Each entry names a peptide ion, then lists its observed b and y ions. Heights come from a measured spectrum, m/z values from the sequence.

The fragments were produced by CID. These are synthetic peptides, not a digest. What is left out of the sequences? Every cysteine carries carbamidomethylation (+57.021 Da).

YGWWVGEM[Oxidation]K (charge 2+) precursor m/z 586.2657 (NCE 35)
221.092 60 b2
294.148 90 y2
383.184 50 y6 2+
407.171 370 b3
423.191 60 y3
476.223 569 y7 2+
480.212 859 y4
504.734 60 y8 2+
579.281 579 y5
593.251 110 b4
692.319 340 b5
749.341 50 b6
765.360 999 y6
878.383 60 b7
951.439 150 y7
1008.461 140 y8
1025.419 60 b8

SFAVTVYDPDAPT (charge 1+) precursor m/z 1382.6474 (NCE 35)
500.235 120 y5
506.261 10 b5
605.329 70 b6
615.262 90 y6
768.393 40 b7
778.325 100 y7
877.394 30 y8
883.420 210 b8
978.441 90 y9
1077.510 50 y10
1095.499 60 b10
1148.547 569 y11
1166.536 999 b11
1263.589 60 b12

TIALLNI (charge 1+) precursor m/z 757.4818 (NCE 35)
246.145 253 y2
286.176 299 b3
359.229 149 y3
399.260 448 b4
472.313 195 y4
512.344 976 b5
543.350 390 y5
626.387 999 b6
656.434 103 y6

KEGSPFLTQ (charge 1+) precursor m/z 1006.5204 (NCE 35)
361.208 30 y3
402.198 20 b4
499.251 10 b5
605.329 579 y5
646.320 150 b6
692.361 50 y6
749.383 80 y7
759.404 749 b7
860.451 999 b8
878.425 170 y8

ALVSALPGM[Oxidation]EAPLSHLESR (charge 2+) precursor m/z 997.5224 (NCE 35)
371.229 10 b4
391.194 30 y3
442.266 90 b5
504.278 50 y4
505.275 20 y9 2+
555.350 130 b6
569.796 20 y10 2+
641.337 90 y5
643.314 40 y11 2+
652.403 20 b7
671.825 30 y12 2+
709.424 20 b8
720.351 380 y13 2+
728.369 90 y6
776.893 200 y14 2+
802.429 30 b16 2+
812.412 40 y15 2+
841.453 30 y7
855.928 130 y16 2+
866.951 40 b17 2+
905.462 80 y17 2+
910.467 70 b18 2+
938.505 390 y8
962.004 150 y18 2+
985.502 70 b10
1009.543 130 y9
1056.539 60 b11
1138.585 90 y10
1153.592 40 b12
1266.676 60 b13
1285.620 30 y11
1342.642 60 y12
1353.708 30 b14
1439.695 999 y13
1490.767 30 b15
1552.779 70 y14
1603.851 40 b16
1732.894 30 b17
1819.926 30 b18

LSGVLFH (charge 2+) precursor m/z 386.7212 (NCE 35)
156.077 120 y1
201.123 549 b2
258.145 10 b3
286.663 30 y5 2+
303.145 60 y2
330.179 40 y6 2+
357.213 160 b4
416.229 220 y3
470.297 60 b5
515.298 40 y4
572.319 999 y5
617.366 30 b6
659.351 270 y6

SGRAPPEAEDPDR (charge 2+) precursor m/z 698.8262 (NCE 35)
301.162 30 b3
372.199 30 b4
387.199 589 y3
502.226 30 y4
513.230 30 y9 2+
626.799 40 y11 2+
895.427 80 b9
1010.454 999 b10
1025.453 60 y9
1096.491 40 y10
1222.533 110 b12

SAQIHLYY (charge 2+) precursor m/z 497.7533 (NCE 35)
159.076 60 b2
182.081 589 y1
269.143 20 b5 2+
287.135 50 b3
298.147 40 y4 2+
325.685 10 b6 2+
345.145 110 y2
400.219 50 b4
407.216 380 b7 2+
418.719 180 y6 2+
454.237 50 y7 2+
458.229 50 y3
537.278 90 b5
595.287 80 y4
650.362 140 b6
708.372 140 y5
813.425 999 b7
836.430 170 y6

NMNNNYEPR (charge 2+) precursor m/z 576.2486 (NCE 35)
175.119 110 y1
246.091 130 b2
272.172 549 y2
339.664 10 y5 2+
360.134 50 b3
396.685 20 y6 2+
401.214 270 y3
453.707 230 y7 2+
474.177 90 b4
519.227 220 y8 2+
564.278 150 y4
588.219 30 b5
678.321 100 y5
751.283 100 b6
792.363 180 y6
880.325 999 b7
906.406 539 y7
977.378 150 b8

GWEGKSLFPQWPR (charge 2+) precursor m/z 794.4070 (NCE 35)
244.108 70 b2
272.172 70 y2
373.151 40 b3
430.172 50 b4
458.251 60 y3
515.777 30 y8 2+
558.267 90 b5
579.825 70 y9 2+
586.310 30 y4
608.335 240 y10 2+
645.299 120 b6
658.825 140 b11 2+
672.857 110 y11 2+
683.362 999 y5
707.351 10 b12 2+
758.383 240 b7
765.896 470 y12 2+
830.431 539 y6
905.452 380 b8
943.515 280 y7
1002.504 20 b9
1030.547 899 y8
1130.563 40 b10
1158.642 30 y9
1215.663 100 y10
1316.642 90 b11
1344.706 30 y11

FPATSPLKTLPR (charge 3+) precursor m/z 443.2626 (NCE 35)
175.119 55 y1
245.128 139 b2
272.172 55 y2
307.703 28 y5 2+
385.256 28 y3
456.287 55 y8 2+
486.303 166 y4
506.811 194 y9 2+
542.330 999 y10 2+
577.334 83 b11 2+
590.856 638 y11 2+
614.398 55 y5
714.382 83 b7

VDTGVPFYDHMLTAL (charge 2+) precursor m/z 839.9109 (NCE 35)
304.187 20 y3
373.172 70 b4
472.240 210 b5
604.294 60 y10 2+
631.779 10 b11 2+
653.829 20 y11 2+
682.339 50 y12 2+
685.370 20 y6
688.321 20 b12 2+
716.361 100 b7
732.863 70 y13 2+
738.845 120 b13 2+
774.364 250 b14 2+
800.397 40 y7
879.425 20 b8
963.460 40 y8
1110.529 10 y9
1131.510 10 b10
1207.582 999 y10
1306.650 20 y11
1363.672 10 y12
1375.635 90 b12
1476.683 20 b13